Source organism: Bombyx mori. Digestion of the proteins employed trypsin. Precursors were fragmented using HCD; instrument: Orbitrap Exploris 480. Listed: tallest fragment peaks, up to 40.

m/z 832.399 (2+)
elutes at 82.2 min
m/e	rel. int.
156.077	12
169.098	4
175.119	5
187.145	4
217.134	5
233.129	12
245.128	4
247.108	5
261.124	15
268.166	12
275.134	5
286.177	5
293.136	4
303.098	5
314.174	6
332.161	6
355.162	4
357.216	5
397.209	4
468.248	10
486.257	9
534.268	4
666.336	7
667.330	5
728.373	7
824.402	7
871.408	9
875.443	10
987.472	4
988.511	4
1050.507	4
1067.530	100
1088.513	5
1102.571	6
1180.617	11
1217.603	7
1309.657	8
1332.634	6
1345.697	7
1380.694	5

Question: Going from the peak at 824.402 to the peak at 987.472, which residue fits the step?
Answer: The residue mass of tyrosine (Y) is 163.063, which matches the gap of 163.070.

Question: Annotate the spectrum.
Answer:
  156.077 y1
  293.136 y2
  666.336 y5
  824.402 y7
  987.472 y8
  1088.513 y9
  1332.634 y11
  261.124 b2
  332.161 b3
  233.129 a2

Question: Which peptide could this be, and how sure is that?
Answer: YPAPFTYSAPIYHH (secure)

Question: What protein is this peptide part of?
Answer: Putative cuticle protein (BmorCPR67, C0H6Q9), residues 165 to 178.

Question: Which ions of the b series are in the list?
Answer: b2 and b3.

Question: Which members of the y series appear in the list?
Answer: y1, y2, y5, y7, y8, y9 and y11.

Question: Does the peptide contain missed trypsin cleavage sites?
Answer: No.